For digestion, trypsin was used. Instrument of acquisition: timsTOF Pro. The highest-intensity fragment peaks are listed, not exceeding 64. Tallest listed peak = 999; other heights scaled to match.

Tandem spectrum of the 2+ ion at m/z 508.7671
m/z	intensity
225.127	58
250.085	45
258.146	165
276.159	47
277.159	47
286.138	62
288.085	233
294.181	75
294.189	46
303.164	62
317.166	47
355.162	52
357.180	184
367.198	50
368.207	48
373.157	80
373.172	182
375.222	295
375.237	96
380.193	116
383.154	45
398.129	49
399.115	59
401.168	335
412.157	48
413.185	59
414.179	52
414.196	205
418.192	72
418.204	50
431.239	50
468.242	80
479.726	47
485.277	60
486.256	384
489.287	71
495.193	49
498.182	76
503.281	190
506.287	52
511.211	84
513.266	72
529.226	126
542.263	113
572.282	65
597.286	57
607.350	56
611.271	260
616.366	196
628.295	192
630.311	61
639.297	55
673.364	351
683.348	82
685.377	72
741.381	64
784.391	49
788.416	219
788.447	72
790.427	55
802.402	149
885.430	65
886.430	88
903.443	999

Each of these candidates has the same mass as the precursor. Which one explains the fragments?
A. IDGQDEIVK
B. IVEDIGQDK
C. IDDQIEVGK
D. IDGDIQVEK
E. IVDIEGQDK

Choice D, IDGDIQVEK.

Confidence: confident
Ion assignments: 276.159 is y2, 375.222 is y3, 503.281 is y4, 616.366 is y5, 788.416 is y7, 903.443 is y8, 286.138 is b3, 401.168 is b4, 741.381 is b7, 485.277 is y4-H2O, 486.256 is y4-NH3, 885.430 is y8-H2O, 886.430 is y8-NH3, 383.154 is b4-H2O, 258.146 is a3, 373.172 is a4, 288.085 is internal DGD, 357.180 is internal DIQ, 414.196 is internal GDIQ